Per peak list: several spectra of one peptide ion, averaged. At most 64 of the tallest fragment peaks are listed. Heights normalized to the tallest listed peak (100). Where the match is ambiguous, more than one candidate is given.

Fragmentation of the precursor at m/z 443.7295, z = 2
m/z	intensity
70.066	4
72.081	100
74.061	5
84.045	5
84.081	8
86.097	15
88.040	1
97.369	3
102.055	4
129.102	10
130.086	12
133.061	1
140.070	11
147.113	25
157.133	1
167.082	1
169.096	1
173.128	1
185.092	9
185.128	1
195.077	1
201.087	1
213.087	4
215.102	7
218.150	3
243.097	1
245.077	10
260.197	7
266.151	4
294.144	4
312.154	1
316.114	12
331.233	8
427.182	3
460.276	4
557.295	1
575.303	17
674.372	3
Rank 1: Q(-17.03)TVDEALK (99%)
Formula: C38H63N9O15
Matched intensity: 90%
Protein: Maltose/maltodextrin-binding periplasmic protein (malE, P0AEX9)
Order taken from the database: Q1-T2
Peak identities: 72.08 -> V immonium, 74.06 -> T immonium, 84.05 -> a1, 84.08 -> K-NH3 immonium, 86.10 -> L/I immonium, 88.04 -> D immonium, 102.06 -> E immonium, 129.10 -> y1-H2O, 130.09 -> y1-NH3, 147.11 -> y1, 157.13 -> int AL-CO, 185.09 -> a2, 185.13 -> int AL, 195.08 -> b2-H2O, 201.09 -> int EA, 213.09 -> b2, 215.10 -> int VD, 245.08 -> int DE, 260.20 -> y2, 294.14 -> b3-H2O, 312.15 -> b3, 316.11 -> int DEA, 331.23 -> y3, 427.18 -> b4, 460.28 -> y4, 557.30 -> y5-H2O, 575.30 -> y5, 674.37 -> y6

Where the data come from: Source species: Escherichia coli. Which fragmentation method? HCD.